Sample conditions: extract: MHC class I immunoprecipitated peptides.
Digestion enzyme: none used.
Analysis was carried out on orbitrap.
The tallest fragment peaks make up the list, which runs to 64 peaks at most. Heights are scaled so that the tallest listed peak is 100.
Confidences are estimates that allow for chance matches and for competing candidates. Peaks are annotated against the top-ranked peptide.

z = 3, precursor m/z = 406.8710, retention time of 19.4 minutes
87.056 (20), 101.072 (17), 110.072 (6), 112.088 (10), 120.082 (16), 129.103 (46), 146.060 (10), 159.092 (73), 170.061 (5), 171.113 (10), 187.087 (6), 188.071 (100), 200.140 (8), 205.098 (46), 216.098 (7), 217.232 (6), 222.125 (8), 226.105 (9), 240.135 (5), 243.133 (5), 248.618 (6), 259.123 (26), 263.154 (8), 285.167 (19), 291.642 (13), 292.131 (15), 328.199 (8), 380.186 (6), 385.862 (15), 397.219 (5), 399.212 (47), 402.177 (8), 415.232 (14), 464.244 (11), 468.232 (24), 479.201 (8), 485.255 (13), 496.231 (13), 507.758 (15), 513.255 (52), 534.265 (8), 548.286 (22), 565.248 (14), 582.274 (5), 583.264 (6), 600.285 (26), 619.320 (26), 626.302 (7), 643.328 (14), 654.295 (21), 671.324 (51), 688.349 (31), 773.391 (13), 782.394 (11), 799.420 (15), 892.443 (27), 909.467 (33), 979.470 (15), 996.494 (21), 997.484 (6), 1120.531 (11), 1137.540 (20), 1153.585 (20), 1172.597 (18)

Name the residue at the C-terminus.
That is tryptophan (W).

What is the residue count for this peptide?
The peptide has 10 residues.

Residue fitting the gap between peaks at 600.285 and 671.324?
The gap comes to 71.039. The residue that fits is alanine (A), residue mass 71.037.

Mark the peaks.
205.098 = y1; 292.131 = y2; 548.286 = y4; 619.320 = y5; 285.167 = b2; 399.212 = b3; 513.255 = b4; 600.285 = b5; 671.324 = b6; 799.420 = b7; 464.244 = b8++; 507.758 = b9++; 187.087 = y1-H2O; 402.177 = y3-H2O; 688.349 = y6-H2O; 496.231 = b4-NH3; 248.618 = b4-NH3++; 582.274 = b5-H2O; 583.264 = b5-NH3; 291.642 = b5-H2O++; 654.295 = b6-NH3; 782.394 = b7-NH3; 909.467 = b8-H2O; 996.494 = b9-H2O; 997.484 = b9-NH3; 643.328 = a6; 200.140 = internal-AK; 216.098 = internal-QS; 328.199 = internal-AKQ; 415.232 = internal-SAKQ; 87.056 = imm(N); 101.072 = imm(Q); 112.088 = imm(R-NH3); 159.092 = imm(W)

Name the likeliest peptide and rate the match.
RQNNSAKQSW
Reliability: secure

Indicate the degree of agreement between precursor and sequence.
Theoretical m/z = 406.8707, thus error = +0.9 ppm.

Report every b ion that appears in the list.
b2, b3, b4, b5, b6, b7, b8 and b9.